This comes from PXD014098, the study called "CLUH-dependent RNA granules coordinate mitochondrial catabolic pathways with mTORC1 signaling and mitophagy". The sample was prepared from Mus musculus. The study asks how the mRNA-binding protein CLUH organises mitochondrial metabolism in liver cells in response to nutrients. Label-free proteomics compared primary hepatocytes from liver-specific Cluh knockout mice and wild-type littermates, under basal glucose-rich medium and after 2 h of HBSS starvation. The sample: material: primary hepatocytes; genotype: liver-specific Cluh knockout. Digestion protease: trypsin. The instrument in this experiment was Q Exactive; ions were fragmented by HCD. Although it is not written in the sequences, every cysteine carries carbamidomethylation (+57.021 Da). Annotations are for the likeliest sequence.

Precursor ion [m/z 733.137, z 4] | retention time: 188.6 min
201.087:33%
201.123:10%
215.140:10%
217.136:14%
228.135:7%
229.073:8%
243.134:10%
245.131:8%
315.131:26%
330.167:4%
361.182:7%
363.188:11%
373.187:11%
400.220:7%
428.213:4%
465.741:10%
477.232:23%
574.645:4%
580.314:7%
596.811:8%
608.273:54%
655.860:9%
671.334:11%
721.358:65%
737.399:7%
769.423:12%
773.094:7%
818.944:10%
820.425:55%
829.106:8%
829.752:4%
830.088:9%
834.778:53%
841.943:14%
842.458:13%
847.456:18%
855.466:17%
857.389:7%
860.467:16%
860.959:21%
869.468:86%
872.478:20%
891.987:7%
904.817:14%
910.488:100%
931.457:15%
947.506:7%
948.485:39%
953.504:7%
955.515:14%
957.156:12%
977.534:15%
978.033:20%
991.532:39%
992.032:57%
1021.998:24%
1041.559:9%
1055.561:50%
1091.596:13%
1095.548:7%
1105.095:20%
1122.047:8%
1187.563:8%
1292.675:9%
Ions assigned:
363.188: y3 +SEK
477.232: y4 +N
608.273: y5 +M
721.358: y6 +L
361.182: y6²⁺
820.425: y7 +V
948.485: y8 +Q
1095.548: y9 +F
596.811: y10²⁺ +P
834.778: y22³⁺
872.478: y23³⁺ +L
910.488: y24³⁺ +N
953.504: y25³⁺ +E
201.087: b2 +AE
315.131: b3 +N
428.213: b4 +L
818.944: b15²⁺
869.468: b16²⁺ +T
991.532: b18²⁺ +PF
1055.561: b19²⁺ +Q
1105.095: b20²⁺ +V
931.457: y8-NH3
465.741: y8-H2O²⁺
1292.675: b12-H2O
860.467: b16-H2O²⁺
860.959: b16-NH3²⁺
400.220: a4
217.136: int(PF-CO)
228.135: int(NL)
245.131: int(PF)
373.187: int(PFQ)
992.032: b18²⁺ M+1
Best match: AENLGEVLRGDRIVNTPFQVLMNSEK - 0.99
Mods: none
Molecular formula: C126H209N37O41S
Monoisotopic mass: 2928.5127 Da
Protein: Transmembrane 9 superfamily member 4 (Tm9sf4, Q8BH24)
Protein positions: 73-98
Neutral mass: 2928.519 Da